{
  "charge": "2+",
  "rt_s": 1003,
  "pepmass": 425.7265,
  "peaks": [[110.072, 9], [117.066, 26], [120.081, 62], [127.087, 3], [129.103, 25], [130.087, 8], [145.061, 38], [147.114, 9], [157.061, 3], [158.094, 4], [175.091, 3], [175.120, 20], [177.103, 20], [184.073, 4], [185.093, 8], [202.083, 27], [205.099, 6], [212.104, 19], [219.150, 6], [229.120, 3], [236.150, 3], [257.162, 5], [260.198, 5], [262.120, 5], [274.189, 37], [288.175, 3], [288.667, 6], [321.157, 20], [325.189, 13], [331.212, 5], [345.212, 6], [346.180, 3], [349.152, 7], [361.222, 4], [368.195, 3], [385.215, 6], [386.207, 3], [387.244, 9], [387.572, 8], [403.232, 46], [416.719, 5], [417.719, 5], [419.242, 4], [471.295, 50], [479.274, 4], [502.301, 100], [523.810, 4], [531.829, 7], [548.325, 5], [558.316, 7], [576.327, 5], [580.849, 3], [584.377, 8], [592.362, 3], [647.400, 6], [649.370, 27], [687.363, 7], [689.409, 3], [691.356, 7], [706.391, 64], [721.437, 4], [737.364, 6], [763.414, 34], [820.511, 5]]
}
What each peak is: y1 = 175.120, y2 = 274.189, y3 = 403.232, y4 = 502.301, y5 = 649.370, y5^2 = 325.189, y6 = 706.391, y7 = 763.414, b2 = 145.061, b3 = 202.083, b4 = 349.152, y1-NH3 = 158.094, y2-NH3 = 257.162, y3-NH3 = 386.207, b3-H2O = 184.073, a2 = 117.066, a4 = 321.157, p-H2O^2 = 416.719, int GF-CO = 177.103, int GF = 205.099, int VE = 229.120, int GGF = 262.120, immonium F = 120.081
Putative peptide: SGGFVEVR
Posterior probability: 0.99
Other candidates: none found
Modifications: none | Elemental formula: C37H59N11O12 | Monoisotopic mass: 849.4345 Da | Share of listed intensity explained: 66% | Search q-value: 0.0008 | Residues whose order the peaks leave open: none

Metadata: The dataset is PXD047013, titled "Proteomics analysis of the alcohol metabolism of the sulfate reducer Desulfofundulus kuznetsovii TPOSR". The sample was sourced from Desulfofundulus sp. TPOSR. The sample: strain: TPOSR (DSM 110707); genome: GCF_011393055.1; material: cells; treatment: lactate (20 mM) as electron donor; time: mid-exponential phase. Proteolysis was carried out with trypsin. For these measurements the instrument was Orbitrap Exploris 480 and fragmentation was done by HCD.